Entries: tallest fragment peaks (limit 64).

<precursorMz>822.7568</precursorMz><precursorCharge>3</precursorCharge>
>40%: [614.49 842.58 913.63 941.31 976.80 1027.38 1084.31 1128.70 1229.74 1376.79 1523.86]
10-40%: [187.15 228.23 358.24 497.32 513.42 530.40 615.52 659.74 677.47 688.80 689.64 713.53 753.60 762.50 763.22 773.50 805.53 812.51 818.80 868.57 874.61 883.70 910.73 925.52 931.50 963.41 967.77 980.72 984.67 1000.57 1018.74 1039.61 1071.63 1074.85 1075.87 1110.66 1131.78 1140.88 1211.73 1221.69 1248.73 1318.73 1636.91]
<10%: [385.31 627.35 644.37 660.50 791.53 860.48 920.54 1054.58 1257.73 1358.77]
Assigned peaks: 187.15 [b2]; 497.32 [b5-H2O]; 513.42 [y4]; 614.49 [y5]; 688.80 [y13^2]; 713.53 [y6]; 753.60 [y14-H2O^2]; 762.50 [y14^2]; 842.58 [y7]; 868.57 [b17-H2O^2]; 874.61 [y16-H2O^2]; 883.70 [y16^2]; 913.63 [y8]; 925.52 [b9-H2O]; 941.31 [y17^2]; 976.80 [y18^2]; 984.67 [y9]; 1027.38 [y19^2]; 1054.58 [y10-NH3]; 1071.63 [y10]; 1084.31 [y20^2]; 1110.66 [y11-H2O]; 1128.70 [y11]; 1131.78 [y21-H2O^2]; 1140.88 [y21^2]; 1211.73 [y12-H2O]; 1229.74 [y12]; 1358.77 [y13-H2O]; 1376.79 [y13]; 1523.86 [y14]; 1636.91 [y15]
Ranking:
- GELNTADELFFTGSAAEVTPIRK | 0.99
Modifications: none
Chemical formula: C109H172N28O37
Matched intensity: 71%
Backbone bonds with an ion: 18 of 22
Precursor neutral mass: 2465.249 Da
Residues whose order the peaks leave open: G1-E2, P20-K23

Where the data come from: The sample: run type: fraction series; organism: Candidatus Nanohaloarchaeum antarcticus with Halorubrum lacusprofundi (enrichment co-culture); material: cells (whole cell protein extract); extract: SDS-PAGE gel slice, in-gel trypsin digest; fraction: gel slice below 52 kDa. Proteins were digested with trypsin. Acquisition instrument: Orbitrap Fusion Lumos. Expect fragment mass errors of up to 0.5 m/z.